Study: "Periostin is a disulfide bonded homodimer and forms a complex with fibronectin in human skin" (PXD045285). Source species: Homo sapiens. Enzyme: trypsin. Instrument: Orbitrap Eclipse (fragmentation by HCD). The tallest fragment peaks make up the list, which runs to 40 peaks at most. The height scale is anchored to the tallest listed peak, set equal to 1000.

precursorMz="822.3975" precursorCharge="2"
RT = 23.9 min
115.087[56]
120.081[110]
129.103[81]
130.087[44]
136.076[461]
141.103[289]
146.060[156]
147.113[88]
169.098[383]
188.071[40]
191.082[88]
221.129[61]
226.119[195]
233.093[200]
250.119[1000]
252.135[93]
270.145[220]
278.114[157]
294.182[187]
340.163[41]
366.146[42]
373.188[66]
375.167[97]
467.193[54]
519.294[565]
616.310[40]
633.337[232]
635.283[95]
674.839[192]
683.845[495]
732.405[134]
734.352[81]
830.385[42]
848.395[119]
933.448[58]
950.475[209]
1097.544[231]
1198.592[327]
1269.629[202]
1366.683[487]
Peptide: NYPATFW(+31.99)VNPQFK (fairly confident, 90%)
Mods: dioxidation on W7
Chemical formula: C79H106N18O21
Theoretical neutral mass: 1642.7780 Da
Explained intensity: 90%
Bonds covered: 10 of 12
Protein match: Calpain-1 catalytic subunit (CAPN1, P07384)
Residues whose order the peaks leave open: N1-Y2, P10-Q11
What each peak is:
* 120.081 = immonium F
* 129.103 = y1-H2O
* 130.087 = y1-NH3
* 136.076 = immonium Y
* 141.103 = int(PA-CO)
* 147.113 = y1
* 169.098 = int(PA)
* 226.119 = int(PQ)
* 250.119 = a2
* 252.135 = int(PAT-H2O)
* 270.145 = int(PAT)
* 278.114 = b2
* 294.182 = y2
* 340.163 = int(NPQ)
* 366.146 = int(FW(+31.99))
* 373.188 = int(PQF)
* 375.167 = b3
* 467.193 = int(TFW(+31.99))
* 519.294 = y4
* 616.310 = y5-NH3
* 633.337 = y5
* 635.283 = int(PATFW(+31.99))
* 674.839 = y11-H2O++
* 683.845 = y11++
* 732.405 = y6
* 734.352 = int(PATFW(+31.99)V)
* 933.448 = y7-NH3
* 950.475 = y7
* 1097.544 = y8
* 1198.592 = y9
* 1269.629 = y10
* 1366.683 = y11